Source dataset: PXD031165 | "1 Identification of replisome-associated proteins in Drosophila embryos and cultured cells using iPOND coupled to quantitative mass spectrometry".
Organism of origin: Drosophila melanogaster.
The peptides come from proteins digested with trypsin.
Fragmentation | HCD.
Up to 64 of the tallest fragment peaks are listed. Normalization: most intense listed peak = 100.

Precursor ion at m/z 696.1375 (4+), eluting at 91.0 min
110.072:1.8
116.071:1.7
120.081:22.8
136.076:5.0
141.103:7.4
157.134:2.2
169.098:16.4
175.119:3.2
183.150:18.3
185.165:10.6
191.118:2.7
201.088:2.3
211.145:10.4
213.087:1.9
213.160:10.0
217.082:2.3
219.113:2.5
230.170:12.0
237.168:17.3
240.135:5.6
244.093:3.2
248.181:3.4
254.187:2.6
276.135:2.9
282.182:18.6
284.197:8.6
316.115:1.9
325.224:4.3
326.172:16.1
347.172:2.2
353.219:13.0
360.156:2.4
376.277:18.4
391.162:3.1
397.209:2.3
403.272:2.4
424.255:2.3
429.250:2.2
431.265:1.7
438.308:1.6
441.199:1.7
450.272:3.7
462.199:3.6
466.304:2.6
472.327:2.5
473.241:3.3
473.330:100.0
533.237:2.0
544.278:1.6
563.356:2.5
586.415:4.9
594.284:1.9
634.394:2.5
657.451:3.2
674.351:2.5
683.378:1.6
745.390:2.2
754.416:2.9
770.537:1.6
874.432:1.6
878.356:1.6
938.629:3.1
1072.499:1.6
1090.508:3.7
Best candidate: IVAFQDAETDPIDFPIAPALAIPK[TMT6plex]
Chance of being right: 99%
Alternative assignments: -
Formula: C128[13C]4H206N27[15N]O37 | Bonds covered: 13 of 23 | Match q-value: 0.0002 | From protein: Acetyl-CoA acetyltransferase 1, isoform A (Acat1, Q9W3N9) | Precursor neutral mass: 2780.521 Da
Annotated peaks:
120.081: immonium F
141.103: internal-AP-CO
169.098: internal-AP
183.150: internal-PI-CO
185.165: a2
191.118: internal-AF-CO
201.088: internal-AE
211.145: internal-PI
213.087: internal-DP
213.160: b2
217.082: internal-TD
219.113: internal-AF
230.170: tag ion
237.168: y2++
240.135: internal-APA
244.093: internal-QD
276.135: internal-FQ
282.182: internal-PIA
284.197: b3
316.115: internal-DAE
326.172: internal-DPI
347.172: internal-AFQ
353.219: internal-IAPA
360.156: internal-DFP
376.277: y1
391.162: internal-FQD
403.272: a4
429.250: internal-FPIA
431.265: b4
441.199: internal-DPID
450.272: internal-PIAPA
462.199: internal-AFQD
466.304: internal-PALAI
473.241: internal-PIDF
473.330: y2
563.356: internal-PIAPAL
586.415: y3
657.451: y4
674.351: b6
683.378: internal-PIDFPI
745.390: b7
770.537: y5
874.432: b8
938.629: y7
1072.499: b10-H2O
1090.508: b10